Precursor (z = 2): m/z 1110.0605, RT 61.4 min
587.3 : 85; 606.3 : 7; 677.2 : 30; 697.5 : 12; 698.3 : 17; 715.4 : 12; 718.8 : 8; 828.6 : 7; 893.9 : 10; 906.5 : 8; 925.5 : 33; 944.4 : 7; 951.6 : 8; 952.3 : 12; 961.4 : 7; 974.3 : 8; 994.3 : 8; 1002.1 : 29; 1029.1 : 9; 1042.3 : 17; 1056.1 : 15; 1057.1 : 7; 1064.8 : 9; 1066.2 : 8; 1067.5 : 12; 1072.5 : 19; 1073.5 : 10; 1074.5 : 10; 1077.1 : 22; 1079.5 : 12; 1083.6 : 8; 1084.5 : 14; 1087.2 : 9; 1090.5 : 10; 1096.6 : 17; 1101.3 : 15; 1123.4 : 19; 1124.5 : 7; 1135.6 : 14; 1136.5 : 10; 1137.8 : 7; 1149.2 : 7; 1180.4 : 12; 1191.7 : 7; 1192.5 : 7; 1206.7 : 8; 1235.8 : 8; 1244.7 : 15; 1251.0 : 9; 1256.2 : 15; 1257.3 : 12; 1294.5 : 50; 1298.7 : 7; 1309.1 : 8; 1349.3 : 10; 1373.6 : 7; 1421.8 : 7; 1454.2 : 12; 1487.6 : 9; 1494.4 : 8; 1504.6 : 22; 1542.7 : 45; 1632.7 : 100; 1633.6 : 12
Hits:
1. [+229.1629]-ESC[+57.0215]APGYEGNPIQPGGK[+229.1629] (near certain)
Calculated mass: 2218.1094 Da
Precursor mass error: -1.3 ppm
Bonds covered: 9 of 16
Organism: Homo sapiens
Observed mass: 2218.106 Da
Peak assignments: 587.3 = y4 | 606.3 = b3 | 677.2 = b4 | 698.3 = y5-NH3 | 715.4 = y5 | 828.6 = y6 | 925.5 = y7 | 994.3 = b7 | 1096.6 = y9 | 1101.3 = precursor-H2O++ | 1123.4 = b8 | 1124.5 = b8 isotope | 1180.4 = b9 | 1294.5 = b10 | 1373.6 = b11-H2O | 1487.6 = b12-NH3 | 1504.6 = b12 | 1542.7 = y13 | 1632.7 = b13 | 1633.6 = b13 isotope

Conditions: The sample under study is from Homo sapiens. Peptides were generated by digestion with trypsin. Acquired on Orbitrap Fusion with CID. Fragment tolerance: 0.5 m/z.